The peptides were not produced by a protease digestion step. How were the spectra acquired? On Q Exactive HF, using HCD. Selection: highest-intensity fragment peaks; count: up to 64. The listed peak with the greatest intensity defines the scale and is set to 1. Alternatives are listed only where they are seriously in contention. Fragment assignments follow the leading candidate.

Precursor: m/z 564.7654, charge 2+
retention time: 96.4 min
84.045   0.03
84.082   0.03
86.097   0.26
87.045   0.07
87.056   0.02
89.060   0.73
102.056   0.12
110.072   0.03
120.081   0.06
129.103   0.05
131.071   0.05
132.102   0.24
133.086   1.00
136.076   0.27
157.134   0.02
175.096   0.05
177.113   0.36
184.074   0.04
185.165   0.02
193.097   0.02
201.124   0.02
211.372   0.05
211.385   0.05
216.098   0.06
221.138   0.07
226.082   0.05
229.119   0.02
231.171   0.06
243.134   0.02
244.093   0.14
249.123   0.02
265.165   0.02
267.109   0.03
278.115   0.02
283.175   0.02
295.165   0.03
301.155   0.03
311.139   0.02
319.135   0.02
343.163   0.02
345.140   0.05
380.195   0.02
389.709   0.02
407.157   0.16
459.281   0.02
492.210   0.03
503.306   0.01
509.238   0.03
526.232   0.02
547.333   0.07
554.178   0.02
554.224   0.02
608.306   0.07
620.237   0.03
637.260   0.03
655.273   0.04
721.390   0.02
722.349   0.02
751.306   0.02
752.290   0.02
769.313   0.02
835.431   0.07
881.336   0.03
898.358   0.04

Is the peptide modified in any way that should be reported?
Modifications to report: none.

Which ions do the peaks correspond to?
132.10 [y1], 231.17 [y2], 244.09 [b2], 407.16 [b3], 554.22 [b4], 655.27 [b5], 769.31 [b6], 898.36 [b7], 226.08 [b2-H2O], 637.26 [b5-H2O], 751.31 [b6-H2O], 752.29 [b6-NH3], 881.34 [b7-NH3], 87.06 [a1], 216.10 [a2], 526.23 [a4], 343.16 [int(NEV)], 345.14 [int(TNE)], 492.21 [int(FTNE)], 84.05 [Imm-E-H2O], 86.10 [Imm-L/I], 102.06 [Imm-E], 120.08 [Imm-F], 136.08 [Imm-Y]

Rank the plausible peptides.
* NEYFTNEVL (confidence 99%)
Probable co-eluting peptide: HEIEVIGGYL, charge 2, m/z 565.30; its peaks: 267.11 [b2], 295.17 [y2], 380.20 [b3], 509.24 [b4], 608.31 [b5], 721.39 [b6], 835.43 [b8]